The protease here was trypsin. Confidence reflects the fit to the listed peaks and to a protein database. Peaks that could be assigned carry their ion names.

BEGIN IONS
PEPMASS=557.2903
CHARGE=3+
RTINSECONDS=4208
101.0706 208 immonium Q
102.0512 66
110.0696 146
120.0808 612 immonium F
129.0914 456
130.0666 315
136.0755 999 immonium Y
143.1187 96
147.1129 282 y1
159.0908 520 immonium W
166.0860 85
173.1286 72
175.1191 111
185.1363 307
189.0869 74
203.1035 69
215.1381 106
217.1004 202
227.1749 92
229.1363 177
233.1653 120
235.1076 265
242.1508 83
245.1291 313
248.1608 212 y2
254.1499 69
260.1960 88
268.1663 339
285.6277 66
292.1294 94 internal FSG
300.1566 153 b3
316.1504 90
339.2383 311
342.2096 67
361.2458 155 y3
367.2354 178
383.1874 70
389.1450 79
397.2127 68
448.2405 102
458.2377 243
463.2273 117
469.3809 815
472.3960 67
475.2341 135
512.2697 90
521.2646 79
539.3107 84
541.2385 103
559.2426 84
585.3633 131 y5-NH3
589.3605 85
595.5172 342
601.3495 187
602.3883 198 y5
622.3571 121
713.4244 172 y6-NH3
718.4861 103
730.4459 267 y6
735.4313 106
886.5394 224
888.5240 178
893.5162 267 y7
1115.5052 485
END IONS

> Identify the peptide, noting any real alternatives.
ALDFSGWYQQILTK, probability 0.99

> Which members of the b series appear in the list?
b3.

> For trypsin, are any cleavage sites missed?
No.

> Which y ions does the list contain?
y1, y2, y3, y5, y6 and y7.